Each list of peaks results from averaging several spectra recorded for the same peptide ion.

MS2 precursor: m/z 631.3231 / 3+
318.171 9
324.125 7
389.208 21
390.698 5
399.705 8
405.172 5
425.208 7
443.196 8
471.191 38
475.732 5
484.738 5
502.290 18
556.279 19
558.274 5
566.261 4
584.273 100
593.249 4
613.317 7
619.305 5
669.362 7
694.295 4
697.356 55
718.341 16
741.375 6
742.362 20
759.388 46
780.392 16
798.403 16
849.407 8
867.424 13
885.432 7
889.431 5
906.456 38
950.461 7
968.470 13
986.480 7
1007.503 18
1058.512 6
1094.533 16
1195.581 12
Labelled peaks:
318.171  y(3) +GNK
389.208  y(4) +A
502.290  y(5) +I
759.388  y(7) +QE
906.456  y(8) +F
1007.503  y(9) +T
1094.533  y(10) +S
1195.581  y(11) +T
324.125  b(3) +HAD
471.191  b(4) +F
584.273  b(5) +I
697.356  b(6) +I
798.403  b(7) +T
399.705  b(7)²⁺
885.432  b(8) +S
986.480  b(9) +T
613.317  y(6)-H2O
741.375  y(7)-H2O
742.362  y(7)-NH3
889.431  y(8)-NH3
566.261  b(5)-H2O
780.392  b(7)-H2O
390.698  b(7)-H2O²⁺
867.424  b(8)-H2O
968.470  b(9)-H2O
484.738  b(9)-H2O²⁺
558.274  b(10)-H2O²⁺
443.196  a(4)
556.279  a(5)
669.362  a(6)
405.172  int FQE
Leading candidate: HADFIITSTFQEIAGNK (99%)
Mods: none | Monoisotopic mass: 1890.9476 Da | Intensity explained: 90% | Bond coverage: 11 of 16 | From protein: Sucrose synthase 2 (SUS1, P49036) | Species: Zea mays

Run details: The analysed material came from Zea mays. MS/MS fragmentation: CID.